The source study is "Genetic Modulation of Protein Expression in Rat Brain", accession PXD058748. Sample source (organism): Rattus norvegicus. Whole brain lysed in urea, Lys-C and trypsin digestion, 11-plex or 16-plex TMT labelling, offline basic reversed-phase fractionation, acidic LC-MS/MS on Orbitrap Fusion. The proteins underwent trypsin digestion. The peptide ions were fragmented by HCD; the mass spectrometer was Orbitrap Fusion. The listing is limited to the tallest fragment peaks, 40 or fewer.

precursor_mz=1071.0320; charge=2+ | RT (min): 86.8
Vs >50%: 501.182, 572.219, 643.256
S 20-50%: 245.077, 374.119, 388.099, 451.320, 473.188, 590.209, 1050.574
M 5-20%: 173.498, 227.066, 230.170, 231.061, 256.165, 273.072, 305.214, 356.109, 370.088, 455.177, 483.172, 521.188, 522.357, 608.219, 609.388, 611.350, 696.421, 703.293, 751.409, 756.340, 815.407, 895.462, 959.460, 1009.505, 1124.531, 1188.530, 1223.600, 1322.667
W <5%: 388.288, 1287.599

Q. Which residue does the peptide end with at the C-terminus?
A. Residue: lysine (K).

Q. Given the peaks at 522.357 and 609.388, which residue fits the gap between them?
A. The gap comes to 87.031. The residue that fits is serine (S), residue mass 87.032.

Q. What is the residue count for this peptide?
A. Residues: 17.

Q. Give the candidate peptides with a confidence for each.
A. (ac)-SDEFSLADALPEQSSAK(tmtpro) [almost certain, 99%]

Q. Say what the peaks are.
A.
451.320: y1
522.357: y2
609.388: y3
696.421: y4
1050.574: y7
245.077: b2
374.119: b3
521.188: b4
608.219: b5
227.066: b2-18
356.109: b3-18
590.209: b5-18
703.293: b6-18
305.214: tag ion

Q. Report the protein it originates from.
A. MAPK-interacting and spindle-stabilizing protein-like (Mapk1ip1l, A6KE44), residues 2 to 18.